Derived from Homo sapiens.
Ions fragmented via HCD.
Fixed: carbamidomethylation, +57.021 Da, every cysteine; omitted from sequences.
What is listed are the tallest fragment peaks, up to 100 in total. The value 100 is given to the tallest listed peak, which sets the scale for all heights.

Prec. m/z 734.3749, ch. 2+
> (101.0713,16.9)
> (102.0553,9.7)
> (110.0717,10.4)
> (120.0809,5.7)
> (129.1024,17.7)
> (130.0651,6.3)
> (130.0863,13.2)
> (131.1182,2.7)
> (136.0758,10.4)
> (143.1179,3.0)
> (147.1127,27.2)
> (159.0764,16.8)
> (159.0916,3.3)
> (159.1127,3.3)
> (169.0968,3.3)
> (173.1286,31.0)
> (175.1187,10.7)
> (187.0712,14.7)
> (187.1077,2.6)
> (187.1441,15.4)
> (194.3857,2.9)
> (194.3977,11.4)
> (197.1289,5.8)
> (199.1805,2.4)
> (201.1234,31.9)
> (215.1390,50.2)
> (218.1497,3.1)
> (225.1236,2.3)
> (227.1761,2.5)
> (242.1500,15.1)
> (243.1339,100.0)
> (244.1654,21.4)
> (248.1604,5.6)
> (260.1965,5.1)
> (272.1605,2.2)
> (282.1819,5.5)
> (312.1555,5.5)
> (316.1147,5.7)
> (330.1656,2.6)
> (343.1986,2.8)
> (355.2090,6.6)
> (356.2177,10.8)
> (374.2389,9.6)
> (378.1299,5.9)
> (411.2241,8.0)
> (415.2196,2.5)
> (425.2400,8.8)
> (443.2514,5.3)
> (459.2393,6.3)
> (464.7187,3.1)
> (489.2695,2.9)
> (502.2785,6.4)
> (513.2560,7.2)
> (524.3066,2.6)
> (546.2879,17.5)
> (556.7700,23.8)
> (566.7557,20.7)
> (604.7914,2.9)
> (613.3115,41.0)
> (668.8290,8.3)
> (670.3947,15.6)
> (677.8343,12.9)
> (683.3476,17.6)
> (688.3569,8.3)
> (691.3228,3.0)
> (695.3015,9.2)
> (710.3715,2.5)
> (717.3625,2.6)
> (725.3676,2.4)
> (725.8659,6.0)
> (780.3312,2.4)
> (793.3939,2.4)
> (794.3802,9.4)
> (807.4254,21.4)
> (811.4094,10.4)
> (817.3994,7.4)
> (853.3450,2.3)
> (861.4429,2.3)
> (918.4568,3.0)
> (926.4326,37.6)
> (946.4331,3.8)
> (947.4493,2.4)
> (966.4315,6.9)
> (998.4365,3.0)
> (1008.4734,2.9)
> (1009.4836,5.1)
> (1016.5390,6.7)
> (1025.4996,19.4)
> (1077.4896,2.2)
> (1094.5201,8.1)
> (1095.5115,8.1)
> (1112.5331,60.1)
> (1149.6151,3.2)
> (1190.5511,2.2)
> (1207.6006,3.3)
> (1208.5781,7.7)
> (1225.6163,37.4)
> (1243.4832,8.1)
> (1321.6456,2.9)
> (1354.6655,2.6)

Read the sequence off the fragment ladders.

The precursor has m/z 734.3749 and charge 2+, which gives a neutral mass of 1466.735 Da.

The y series goes from the C-terminus, and its starting value is water plus a proton (19.018):
y1 147.1127: +128.0949 = K
y2 260.1965: +113.0838 = L/I
y3 374.2389: +114.0424 = N
y4 489.2695: +115.0306 = D
y5 546.2879: +57.0184 = G
y6 683.3476: +137.0597 = H
y7 811.4094: +128.0618 = Q
y8 926.4326: +115.0232 = D
y9 1025.4996: +99.0670 = V
y10 1112.5331: +87.0335 = S
y11 1225.6163: +113.0832 = L/I
y12 1354.6655: +129.0492 = a gap consistent with E
Last y -> MH+ (whole peptide): 113.08 = L/I

Reading from the N-terminal end, the b series starts at a proton (1.007):
b2 243.1339: +242.1266 = possibly E + L/I, or K + N
b3 356.2177: +113.0838 = L/I
b4 443.2514: +87.0337 = S
b(n) 1094.5201: +651.2687 = a gap (residues unknown)
b(n) 1321.6456: +227.1255 = possibly A + R, or L/I + N, or Q + V
Remainder from the last b ion to MH+ minus water: 128.09 = K

So far the sequence reads L[129.0492]LSVDQHGDNLK, with masses in place of the unread parts. Each L may be isoleucine.

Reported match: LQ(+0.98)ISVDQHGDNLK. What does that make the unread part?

Q(+0.98) weighs 129.043, for the gap of 129.0492.
Its calculated mass is 1466.737 Da, and the precursor gives 1466.735.

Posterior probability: 0.99
Fragment ions: 243.1339 (b2) | 1112.5331 (y10) | 215.1390 (a2) | 613.3115 (y11++) | 926.4326 (y8) | 1225.6163 (y11) | 201.1234 (internal IS) | 173.1286 (internal IS-CO) | 147.1127 (y1) | 556.7700 (y10++) | 1025.4996 (y9) | 129.1024 (y1-H2O) | 683.3476 (y6) | 546.2879 (y5) | 101.0713 (Q immonium) | 130.0863 (y1-NH3) | 677.8343 (y12++) | 356.2177 (b3) | 110.0717 (H immonium) | 811.4094 (y7) | 374.2389 (y3) | 794.3802 (y7-NH3) | 425.2400 (b4-H2O) | 668.8290 (y12-H2O++) | 1095.5115 (y10-NH3) | 1094.5201 (b10) | 513.2560 (y9++) | 725.8659 (precursor-NH3++) | 312.1555 (internal Q(+0.98)IS-H2O) | 443.2514 (b4) | 260.1965 (y2) | 159.1127 (internal SV-CO) | 169.0968 (internal SV-H2O) | 1207.6006 (y11-H2O) | 1321.6456 (b12) | 489.2695 (y4) | 1008.4734 (y9-NH3) | 524.3066 (b5-H2O) | 330.1656 (internal Q(+0.98)IS) | 1354.6655 (y12) | 187.1077 (internal SV) | 415.2196 (internal ISVD) | 725.3676 (precursor-H2O++) | 793.3939 (y7-H2O) | 225.1236 (b2-H2O) | 1190.5511 (b11-H2O) | 1077.4896 (b10-NH3)